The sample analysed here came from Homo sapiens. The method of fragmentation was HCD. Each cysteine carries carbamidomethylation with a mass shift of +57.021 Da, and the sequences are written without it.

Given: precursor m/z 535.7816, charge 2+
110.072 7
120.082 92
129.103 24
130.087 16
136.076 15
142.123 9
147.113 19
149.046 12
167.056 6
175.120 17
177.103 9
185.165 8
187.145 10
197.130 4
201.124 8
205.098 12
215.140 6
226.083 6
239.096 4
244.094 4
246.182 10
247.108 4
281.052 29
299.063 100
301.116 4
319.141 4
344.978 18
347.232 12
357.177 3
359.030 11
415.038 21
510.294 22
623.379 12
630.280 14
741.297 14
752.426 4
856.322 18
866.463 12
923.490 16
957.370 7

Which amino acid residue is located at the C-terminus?
Residue: lysine (K).

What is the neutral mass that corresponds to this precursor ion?
A neutral mass of 1069.549 Da follows from (m/z − 1.00728) × 2.

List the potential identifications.
  FGNEIYTVK, probability 0.99

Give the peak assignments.
120.082 = imm F, 129.103 = y1-H2O, 510.294 = y4, 147.113 = y1, 130.087 = y1-NH3, 923.490 = y8, 136.076 = imm Y, 623.379 = y5, 205.098 = b2, 347.232 = y3, 866.463 = y7, 246.182 = y2, 177.103 = a2, 201.124 = int TV, 226.083 = int NE-H2O, 244.094 = int NE, 319.141 = b3, 752.426 = y6, 301.116 = int GNE, 357.177 = int NEI

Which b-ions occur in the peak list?
b2 and b3.

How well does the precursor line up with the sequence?
Expected m/z 535.7795; deviation +4.0 ppm.

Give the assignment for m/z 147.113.
mz=147.113; ion=y1; description=the last residue (K), charge 1+

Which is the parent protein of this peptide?
mRNA cap guanine-N(7) methyltransferase (RNMT, O43148), residues 336 to 344.